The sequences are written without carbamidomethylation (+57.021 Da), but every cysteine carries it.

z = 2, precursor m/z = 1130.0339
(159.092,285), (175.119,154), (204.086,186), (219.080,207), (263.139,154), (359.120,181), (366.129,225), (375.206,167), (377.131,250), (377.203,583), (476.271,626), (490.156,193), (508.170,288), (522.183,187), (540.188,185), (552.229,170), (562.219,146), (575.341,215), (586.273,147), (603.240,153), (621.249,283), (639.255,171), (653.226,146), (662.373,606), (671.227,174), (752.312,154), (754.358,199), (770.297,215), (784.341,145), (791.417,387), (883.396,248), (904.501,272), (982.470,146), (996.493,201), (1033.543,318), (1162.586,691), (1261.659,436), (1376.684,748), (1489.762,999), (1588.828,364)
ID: MSSSDYVLDVQ[+0.9840]ELESVVTEK, 99%
Modified residues: deamidation on Q11; Theoretical neutral mass: 2258.0512 Da; Precursor error: +0.9 ppm; Matched intensity: 72%; Backbone bonds with an ion: 14 of 19; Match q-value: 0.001; Measured neutral mass: 2258.053 Da; Order not fixed by the main ion series: M1-S2, S3-D5, T18-K20
Annotation:
b2 219.08
internal YV 263.14
internal SDY 366.13
internal SSSD 377.13
y3 377.20
y4 476.27
b5-H2O 490.16
b5 508.17
y5 575.34
b6-H2O 653.23
y6 662.37
b6 671.23
b7 770.30
y7 791.42
b8 883.40
y8 904.50
y9 1033.54
y10 1162.59
y11 1261.66
y12 1376.68
y13 1489.76
y14 1588.83

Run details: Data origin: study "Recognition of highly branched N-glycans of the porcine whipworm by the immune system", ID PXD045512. The sample was sourced from Trichuris suis. The digest was prepared with trypsin. Run on Q Exactive.